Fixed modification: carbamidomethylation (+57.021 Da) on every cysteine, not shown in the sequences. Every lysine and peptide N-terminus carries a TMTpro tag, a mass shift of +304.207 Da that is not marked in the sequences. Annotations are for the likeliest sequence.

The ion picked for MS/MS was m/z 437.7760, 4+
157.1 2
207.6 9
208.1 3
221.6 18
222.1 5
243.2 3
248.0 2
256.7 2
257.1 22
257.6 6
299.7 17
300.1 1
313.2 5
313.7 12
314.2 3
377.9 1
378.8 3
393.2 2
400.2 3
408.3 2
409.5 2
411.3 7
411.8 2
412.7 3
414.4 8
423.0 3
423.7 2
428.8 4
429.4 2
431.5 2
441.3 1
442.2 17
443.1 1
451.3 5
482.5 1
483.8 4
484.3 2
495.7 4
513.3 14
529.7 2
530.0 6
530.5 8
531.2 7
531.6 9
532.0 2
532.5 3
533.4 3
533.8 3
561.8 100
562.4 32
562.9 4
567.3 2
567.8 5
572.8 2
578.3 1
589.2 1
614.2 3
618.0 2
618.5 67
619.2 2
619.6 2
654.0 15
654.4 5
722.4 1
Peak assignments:
561.8  y7 2+
618.5  y8 2+
257.1  b2 2+
221.6  b1 2+
442.2  b1
654.0  y9 2+
513.3  b2
313.7  b3 2+ or b6 3+
414.4  a1
567.8  b8 2+
451.3  y1
483.8  y5 2+
533.4  y6 2+
614.2  y2
443.1  b1 isotope
Peptide call: HALGVRPVYK [99%]
Mods: only the fixed ones
Elemental formula: C69[13C]14H136N18[15N]4O18
Theoretical neutral mass: 1747.0754 Da
Matched intensity: 60%
Bonds covered: 7 of 9
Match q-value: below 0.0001
Protein match: Carbamoyl phosphate synthase large chain (carB, A0A291Q485)
Protein's organism: Streptomyces formicae
Precursor neutral mass: 1747.075 Da
Order taken from the database: R6-V8

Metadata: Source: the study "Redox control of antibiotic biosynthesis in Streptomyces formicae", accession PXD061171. Derived from Streptomyces formicae. The sample: material: whole-cell biomass; medium: SFM agar; time: 5 days growth. Digested with trypsin. How were the spectra acquired? On Orbitrap Eclipse, using CID. MS2 resolution: low (0.5 m/z tolerance).